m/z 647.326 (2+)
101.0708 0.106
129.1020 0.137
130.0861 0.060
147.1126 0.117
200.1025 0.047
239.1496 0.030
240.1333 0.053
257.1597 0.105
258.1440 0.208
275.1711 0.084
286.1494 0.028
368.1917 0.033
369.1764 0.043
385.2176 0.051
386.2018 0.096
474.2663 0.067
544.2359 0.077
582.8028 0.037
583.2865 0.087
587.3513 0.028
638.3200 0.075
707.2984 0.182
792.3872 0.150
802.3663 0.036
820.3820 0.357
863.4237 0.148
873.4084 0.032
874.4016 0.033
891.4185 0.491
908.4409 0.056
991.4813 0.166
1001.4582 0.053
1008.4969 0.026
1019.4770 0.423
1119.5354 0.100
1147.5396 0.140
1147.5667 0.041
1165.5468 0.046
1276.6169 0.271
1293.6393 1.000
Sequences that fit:
  EREEYLAQQK: 0.99
Chemical formula: C55H88N16O20; Calculated monoisotopic mass: 1292.6361 Da; Explained intensity: 88%; Bond coverage: 8 of 9; Precursor neutral mass: 1292.637 Da; Stretches of unproven order: none
Peaks accounted for:
147.1126  y1
275.1711  y2
474.2663  y4
587.3513  y5
1008.4969  y8
582.8028  y9²⁺
286.1494  b2
544.2359  b4
707.2984  b5
820.3820  b6
891.4185  b7
1019.4770  b8
1147.5396  b9
129.1020  y1-H2O
130.0861  y1-NH3
257.1597  y2-H2O
258.1440  y2-NH3
385.2176  y3-H2O
386.2018  y3-NH3
1147.5667  y9-NH3
802.3663  b6-H2O
873.4084  b7-H2O
1001.4582  b8-H2O
792.3872  a6
863.4237  a7
991.4813  a8
1119.5354  a9
638.3200  precursor-H2O²⁺
1293.6393  precursor
200.1025  internal AQ
101.0708  Imm-Q

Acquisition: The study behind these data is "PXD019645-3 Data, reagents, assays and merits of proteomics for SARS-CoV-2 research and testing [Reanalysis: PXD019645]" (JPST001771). Sample conditions: material: cells. Protein cleavage by trypsin. The instrument used was Orbitrap Fusion Lumos.